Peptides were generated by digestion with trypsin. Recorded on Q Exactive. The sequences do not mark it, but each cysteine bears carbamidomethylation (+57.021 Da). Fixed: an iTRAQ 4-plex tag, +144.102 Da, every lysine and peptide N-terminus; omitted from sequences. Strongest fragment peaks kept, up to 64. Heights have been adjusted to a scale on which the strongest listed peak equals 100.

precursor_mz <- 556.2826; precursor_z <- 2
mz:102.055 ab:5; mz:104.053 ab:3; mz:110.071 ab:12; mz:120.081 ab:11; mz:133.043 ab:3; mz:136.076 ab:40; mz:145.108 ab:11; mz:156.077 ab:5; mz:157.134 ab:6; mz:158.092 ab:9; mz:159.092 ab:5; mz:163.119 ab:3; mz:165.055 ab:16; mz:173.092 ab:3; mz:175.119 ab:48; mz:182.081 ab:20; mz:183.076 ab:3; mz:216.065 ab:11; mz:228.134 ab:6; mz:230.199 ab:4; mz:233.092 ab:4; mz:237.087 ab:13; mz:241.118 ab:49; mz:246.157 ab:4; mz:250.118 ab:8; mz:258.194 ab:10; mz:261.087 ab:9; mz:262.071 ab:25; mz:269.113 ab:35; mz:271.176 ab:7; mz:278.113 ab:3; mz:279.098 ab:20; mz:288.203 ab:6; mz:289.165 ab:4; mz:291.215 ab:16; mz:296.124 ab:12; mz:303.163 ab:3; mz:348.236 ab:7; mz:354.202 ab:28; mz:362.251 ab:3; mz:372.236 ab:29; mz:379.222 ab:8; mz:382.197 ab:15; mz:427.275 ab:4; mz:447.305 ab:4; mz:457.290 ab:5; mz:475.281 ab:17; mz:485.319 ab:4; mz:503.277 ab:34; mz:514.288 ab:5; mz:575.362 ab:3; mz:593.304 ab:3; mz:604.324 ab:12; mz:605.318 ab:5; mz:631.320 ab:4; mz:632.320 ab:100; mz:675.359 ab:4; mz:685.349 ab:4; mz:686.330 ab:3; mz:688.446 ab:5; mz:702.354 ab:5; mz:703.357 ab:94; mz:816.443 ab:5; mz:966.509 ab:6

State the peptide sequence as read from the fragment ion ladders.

In neutral form, the 2+ precursor at m/z 556.2826 has a mass of 1110.551 Da.

Reading from the N-terminal end, the b series starts at a proton (1.007):
b1 258.194: +257.187 = L/I with the terminal +144.10
b2 372.236: +114.042 = N
b3 503.277: +131.041 = M
b4 632.320: +129.043 = E
b5 703.357: +71.037 = A
b6 816.443: +113.086 = L/I
Subtract the last b ion from the whole peptide (MH+, less water): 277.10 = possibly N + Y (order not shown)

Sequence with mass gaps: LNMEAL(277.10 Da). L = Leu or Ile.

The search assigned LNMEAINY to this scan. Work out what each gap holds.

Gap 277.10 -> NY (277.106)
The peptide's calculated mass is 1110.550 Da.

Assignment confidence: almost certain
Fragment ions: 632.320 b4; 703.357 b5; 136.076 imm. Y; 503.277 b3; 372.236 b2; 182.081 y1; 279.098 y2-NH3; 475.281 a3; 604.324 a4; 296.124 y2; 145.108 cleaved tag; 258.194 b1; 228.134 internal-IN; 102.055 imm. E; 816.443 b6; 685.349 b5-H2O; 675.359 a5; 230.199 a1; 686.330 b5-NH3; 278.113 y2-H2O; 104.053 imm. M